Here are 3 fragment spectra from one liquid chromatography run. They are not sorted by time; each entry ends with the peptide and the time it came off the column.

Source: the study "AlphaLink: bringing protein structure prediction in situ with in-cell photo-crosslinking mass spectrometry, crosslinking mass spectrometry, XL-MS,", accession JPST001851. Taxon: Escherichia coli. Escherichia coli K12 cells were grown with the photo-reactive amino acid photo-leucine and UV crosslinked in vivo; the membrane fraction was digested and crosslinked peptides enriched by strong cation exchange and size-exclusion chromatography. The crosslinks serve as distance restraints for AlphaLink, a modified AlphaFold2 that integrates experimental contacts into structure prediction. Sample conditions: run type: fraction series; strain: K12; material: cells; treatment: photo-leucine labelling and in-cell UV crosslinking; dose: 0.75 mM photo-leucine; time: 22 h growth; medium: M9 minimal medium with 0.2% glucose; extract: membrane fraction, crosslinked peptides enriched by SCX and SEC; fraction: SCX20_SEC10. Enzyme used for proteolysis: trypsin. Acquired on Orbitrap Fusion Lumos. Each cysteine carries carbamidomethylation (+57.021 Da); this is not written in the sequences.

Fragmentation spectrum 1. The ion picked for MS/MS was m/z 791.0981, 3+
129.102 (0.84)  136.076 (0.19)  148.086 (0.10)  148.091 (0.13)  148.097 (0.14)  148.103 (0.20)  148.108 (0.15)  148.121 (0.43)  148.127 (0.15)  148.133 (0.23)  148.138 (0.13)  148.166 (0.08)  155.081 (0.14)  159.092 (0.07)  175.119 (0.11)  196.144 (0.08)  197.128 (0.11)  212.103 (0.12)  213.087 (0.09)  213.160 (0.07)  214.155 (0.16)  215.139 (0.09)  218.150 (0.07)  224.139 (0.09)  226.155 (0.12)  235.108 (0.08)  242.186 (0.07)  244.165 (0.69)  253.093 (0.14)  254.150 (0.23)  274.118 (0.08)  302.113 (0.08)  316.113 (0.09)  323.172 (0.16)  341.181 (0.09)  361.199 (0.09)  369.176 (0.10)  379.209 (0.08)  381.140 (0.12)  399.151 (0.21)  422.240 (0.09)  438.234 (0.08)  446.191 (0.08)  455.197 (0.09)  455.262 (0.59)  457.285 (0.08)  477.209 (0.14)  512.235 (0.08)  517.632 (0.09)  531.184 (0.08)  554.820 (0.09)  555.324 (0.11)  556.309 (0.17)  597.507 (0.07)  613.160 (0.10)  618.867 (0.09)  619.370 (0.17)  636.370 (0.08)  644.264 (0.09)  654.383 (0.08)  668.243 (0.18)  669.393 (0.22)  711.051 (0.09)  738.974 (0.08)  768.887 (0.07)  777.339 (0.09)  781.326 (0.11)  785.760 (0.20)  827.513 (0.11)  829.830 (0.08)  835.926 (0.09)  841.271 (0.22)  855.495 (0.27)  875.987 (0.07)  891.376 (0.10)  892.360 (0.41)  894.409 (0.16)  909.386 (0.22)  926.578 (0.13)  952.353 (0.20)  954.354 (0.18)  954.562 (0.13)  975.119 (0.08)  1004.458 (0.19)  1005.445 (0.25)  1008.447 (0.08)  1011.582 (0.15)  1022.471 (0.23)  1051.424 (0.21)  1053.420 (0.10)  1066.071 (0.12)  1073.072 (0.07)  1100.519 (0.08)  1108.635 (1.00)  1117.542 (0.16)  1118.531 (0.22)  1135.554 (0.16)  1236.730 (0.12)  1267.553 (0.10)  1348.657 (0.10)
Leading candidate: QIHDWNDLIKPGVSVITPNPK
Probability: 0.99
Matched peaks:
y(1)-H2O+: 129.102
internal PG: 155.081
Imm-W: 159.092
internal IT-H2O: 197.128
internal PN: 212.103
internal VI: 213.160
a(2)+: 214.155
internal IT: 215.139
b(2)-H2O+: 224.139
y(2)-H2O+: 226.155
internal IK: 242.186
y(2)+: 244.165
internal HD: 253.093
internal PGV: 254.150
internal DW-CO: 274.118
internal DW: 302.113
y(3)-NH3+: 341.181
b(3)-H2O+: 361.199
b(3)+: 379.209
y(4)-NH3+: 438.234
b(7)-H2O++: 446.191
b(7)++: 455.197
y(4)+: 455.262
b(4)-NH3+: 477.209
internal DWND: 531.184
y(11)++: 554.820
y(11)++ isotope: 555.324
y(5)+: 556.309
y(12)++: 618.867
y(6)+: 669.393
b(6)-NH3+: 777.339
y(8)+: 855.495
b(7)-H2O+: 891.376
b(7)-NH3+: 892.360
b(7)+: 909.386
y(9)+: 954.562
b(8)-H2O+: 1004.458
b(8)-NH3+: 1005.445
y(10)+: 1011.582
b(8)+: 1022.471
y(11)+: 1108.635
b(9)-H2O+: 1117.542
b(9)-NH3+: 1118.531
b(9)+: 1135.554
y(12)+: 1236.730
Eluted at 55.1 min

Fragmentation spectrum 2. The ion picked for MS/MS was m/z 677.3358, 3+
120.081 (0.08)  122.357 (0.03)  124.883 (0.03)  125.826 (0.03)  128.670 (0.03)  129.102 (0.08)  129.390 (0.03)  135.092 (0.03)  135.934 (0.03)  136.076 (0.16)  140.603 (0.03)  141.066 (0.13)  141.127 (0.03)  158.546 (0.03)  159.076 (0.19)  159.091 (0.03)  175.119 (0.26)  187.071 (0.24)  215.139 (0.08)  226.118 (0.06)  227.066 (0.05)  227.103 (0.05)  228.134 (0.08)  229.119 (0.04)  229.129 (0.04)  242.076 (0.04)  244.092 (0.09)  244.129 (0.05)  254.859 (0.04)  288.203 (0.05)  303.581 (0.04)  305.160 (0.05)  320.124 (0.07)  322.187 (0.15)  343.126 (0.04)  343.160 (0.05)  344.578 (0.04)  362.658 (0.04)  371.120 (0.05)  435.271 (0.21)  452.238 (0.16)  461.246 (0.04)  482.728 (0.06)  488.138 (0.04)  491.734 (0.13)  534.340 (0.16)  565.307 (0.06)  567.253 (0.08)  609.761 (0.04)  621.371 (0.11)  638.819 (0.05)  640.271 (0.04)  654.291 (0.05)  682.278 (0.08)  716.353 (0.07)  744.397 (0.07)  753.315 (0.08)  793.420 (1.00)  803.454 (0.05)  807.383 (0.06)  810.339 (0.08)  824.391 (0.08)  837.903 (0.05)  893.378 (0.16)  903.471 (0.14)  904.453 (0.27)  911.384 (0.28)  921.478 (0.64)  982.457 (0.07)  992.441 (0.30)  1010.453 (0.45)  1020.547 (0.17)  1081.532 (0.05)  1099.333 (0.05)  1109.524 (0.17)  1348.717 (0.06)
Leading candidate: GEGDSVHAGTVVQDGSVLFR
Probability: 0.99
Matched peaks:
Imm-F: 120.081
a(2)+: 159.076
y(1)+: 175.119
b(2)+: 187.071
internal GSV-H2O: 226.118
internal VQ: 228.134
b(3)+: 244.092
internal GSV: 244.129
y(2)-NH3+: 305.160
y(2)+: 322.187
internal VQD: 343.160
y(3)+: 435.271
y(8)-H2O++: 452.238
y(8)++: 461.246
y(4)+: 534.340
y(5)+: 621.371
b(7)+: 682.278
b(8)+: 753.315
y(7)+: 793.420
b(9)+: 810.339
b(10)-H2O+: 893.378
y(8)-H2O+: 903.471
y(8)-NH3+: 904.453
b(10)+: 911.384
y(8)+: 921.478
a(11)+: 982.457
b(11)-H2O+: 992.441
b(11)+: 1010.453
y(9)+: 1020.547
a(12)+: 1081.532
b(12)+: 1109.524
y(13)+: 1348.717
Eluted at 48.4 min

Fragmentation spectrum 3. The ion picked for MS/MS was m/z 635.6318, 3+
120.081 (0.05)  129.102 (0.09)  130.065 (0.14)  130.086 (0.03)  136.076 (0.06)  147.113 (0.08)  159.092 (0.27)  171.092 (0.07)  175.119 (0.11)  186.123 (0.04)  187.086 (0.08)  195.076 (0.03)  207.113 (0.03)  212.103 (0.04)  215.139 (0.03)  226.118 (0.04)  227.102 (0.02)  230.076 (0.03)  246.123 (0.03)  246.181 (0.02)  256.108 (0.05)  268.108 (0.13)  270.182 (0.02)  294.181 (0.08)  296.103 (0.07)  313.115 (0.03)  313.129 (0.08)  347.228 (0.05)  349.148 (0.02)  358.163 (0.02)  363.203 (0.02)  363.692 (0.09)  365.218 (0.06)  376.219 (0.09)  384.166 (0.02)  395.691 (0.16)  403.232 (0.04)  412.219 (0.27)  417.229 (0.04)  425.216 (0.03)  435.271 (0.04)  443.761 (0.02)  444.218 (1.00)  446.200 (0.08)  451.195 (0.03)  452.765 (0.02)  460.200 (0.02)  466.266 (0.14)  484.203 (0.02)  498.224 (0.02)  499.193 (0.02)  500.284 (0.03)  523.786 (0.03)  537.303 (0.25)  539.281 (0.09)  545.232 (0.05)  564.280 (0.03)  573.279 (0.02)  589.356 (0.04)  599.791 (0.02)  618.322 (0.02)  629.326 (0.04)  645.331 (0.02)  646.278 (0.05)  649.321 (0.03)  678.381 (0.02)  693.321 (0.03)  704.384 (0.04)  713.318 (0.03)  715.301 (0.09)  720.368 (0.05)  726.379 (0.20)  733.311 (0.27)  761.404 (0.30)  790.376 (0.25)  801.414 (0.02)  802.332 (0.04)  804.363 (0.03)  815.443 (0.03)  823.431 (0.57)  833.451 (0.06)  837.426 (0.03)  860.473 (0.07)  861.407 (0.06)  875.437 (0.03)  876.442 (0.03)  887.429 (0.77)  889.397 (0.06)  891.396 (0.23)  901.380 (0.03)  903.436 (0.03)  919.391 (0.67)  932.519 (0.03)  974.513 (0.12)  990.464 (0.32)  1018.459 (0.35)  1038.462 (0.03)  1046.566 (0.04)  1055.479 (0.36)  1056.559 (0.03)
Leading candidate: DTRGDTSWVPPEM(ox)IER
Probability: 0.99
Matched peaks:
Imm-W: 159.092
y(1)+: 175.119
internal PE: 227.102
internal VPP: 294.181
y(6)-CH4SO++: 363.692
y(6)++: 395.691
y(7)-CH4SO++: 412.219
y(7)++: 444.218
b(8)-H2O++: 451.195
b(8)++: 460.200
y(4)-CH4SO+: 500.284
b(5)+: 545.232
y(4)+: 564.280
y(5)-CH4SO+: 629.326
b(6)+: 646.278
y(5)+: 693.321
internal PPEM(ox)IE: 713.318
b(7)-H2O+: 715.301
y(6)-CH4SO+: 726.379
b(7)+: 733.311
y(6)+: 790.376
y(7)-CH4SO+: 823.431
y(7)+: 887.429
a(8)+: 891.396
b(8)-H2O+: 901.380
b(8)+: 919.391
a(9)+: 990.464
b(9)+: 1018.459
Eluted at 42.7 min